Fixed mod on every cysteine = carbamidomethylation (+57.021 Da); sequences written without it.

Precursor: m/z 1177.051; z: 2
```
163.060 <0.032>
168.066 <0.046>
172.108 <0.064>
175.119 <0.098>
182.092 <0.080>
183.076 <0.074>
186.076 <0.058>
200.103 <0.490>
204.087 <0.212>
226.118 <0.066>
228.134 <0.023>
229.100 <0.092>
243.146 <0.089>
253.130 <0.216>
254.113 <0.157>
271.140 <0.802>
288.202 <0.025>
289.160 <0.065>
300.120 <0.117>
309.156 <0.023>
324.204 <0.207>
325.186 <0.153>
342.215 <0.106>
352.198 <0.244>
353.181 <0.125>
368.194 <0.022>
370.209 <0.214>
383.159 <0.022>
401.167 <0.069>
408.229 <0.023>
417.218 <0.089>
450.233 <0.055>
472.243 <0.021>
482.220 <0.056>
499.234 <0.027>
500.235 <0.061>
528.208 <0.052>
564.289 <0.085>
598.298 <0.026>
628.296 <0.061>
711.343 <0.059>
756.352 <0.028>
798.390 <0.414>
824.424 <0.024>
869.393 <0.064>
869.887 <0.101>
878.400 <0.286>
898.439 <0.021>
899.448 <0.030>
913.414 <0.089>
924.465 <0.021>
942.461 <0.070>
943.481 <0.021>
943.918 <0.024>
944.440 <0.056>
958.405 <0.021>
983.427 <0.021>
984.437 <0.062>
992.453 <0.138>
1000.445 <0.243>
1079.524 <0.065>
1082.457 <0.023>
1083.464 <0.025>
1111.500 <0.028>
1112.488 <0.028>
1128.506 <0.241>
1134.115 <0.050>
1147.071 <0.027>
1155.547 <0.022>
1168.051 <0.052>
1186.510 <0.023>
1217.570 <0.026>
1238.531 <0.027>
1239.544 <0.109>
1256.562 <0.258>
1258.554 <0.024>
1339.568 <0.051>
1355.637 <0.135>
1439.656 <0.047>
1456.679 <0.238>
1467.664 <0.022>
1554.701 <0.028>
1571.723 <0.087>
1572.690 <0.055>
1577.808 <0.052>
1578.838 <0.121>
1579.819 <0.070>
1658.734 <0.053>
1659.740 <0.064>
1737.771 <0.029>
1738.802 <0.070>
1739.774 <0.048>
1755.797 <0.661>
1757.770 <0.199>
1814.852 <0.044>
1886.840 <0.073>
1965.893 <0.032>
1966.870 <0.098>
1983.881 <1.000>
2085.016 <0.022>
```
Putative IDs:
#1 QAAVPMPSDTVQQSDSFFQNR, 99%
Modified residues: none
Molecular formula: C100H153N29O35S
Monoisotopic mass: 2352.0805 Da
Explained intensity: 77%
Backbone bonds with an ion: 18 of 20
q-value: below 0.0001
Source protein: Sulfatase N-terminal domain-containing protein (DPMN_007145, A0A9D4MSR7)
Protein positions: 209-229
Precursor neutral mass: 2352.087 Da
Stretches of unproven order: Q1-A2, S16-F17
Identified fragments: 172.11 = a2, 175.12 = y1, 182.09 = b2-H2O, 183.08 = b2-NH3, 200.10 = b2, 228.13 = internal VQ, 229.10 = internal PM, 243.15 = a3, 253.13 = b3-H2O, 254.11 = b3-NH3, 271.14 = b3, 289.16 = y2, 300.12 = internal PSD, 342.22 = a4, 352.20 = b4-H2O, 353.18 = b4-NH3, 370.21 = b4, 401.17 = internal PSDT, 417.22 = y3, 450.23 = b5-NH3, 500.24 = internal PSDTV, 528.21 = internal PMPSD, 564.29 = y4, 598.30 = b6, 628.30 = internal PSDTVQ, 798.39 = y6, 869.39 = y15-H2O^2+, 869.89 = y15-NH3^2+, 878.40 = y15^2+, 913.41 = y7, 943.92 = y16^2+, 983.43 = y8-NH3, 992.45 = y17^2+, 1000.45 = y8, 1079.52 = b11-H2O, 1128.51 = y9, 1168.05 = parent-H2O^2+, 1239.54 = y10-NH3, 1256.56 = y10, 1355.64 = y11, 1439.66 = y12-NH3, 1456.68 = y12, 1554.70 = y13-NH3, 1571.72 = y13, 1658.73 = y14, 1659.74 = y14 isotope, 1737.77 = y15-H2O, 1755.80 = y15, 1886.84 = y16, 1965.89 = y17-H2O, 1966.87 = y17-NH3, 1983.88 = y17

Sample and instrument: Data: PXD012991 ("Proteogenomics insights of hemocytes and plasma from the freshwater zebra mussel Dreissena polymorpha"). Organism(s): Dreissena polymorpha. Peptides were produced with trypsin as the protease. The instrument was Q Exactive.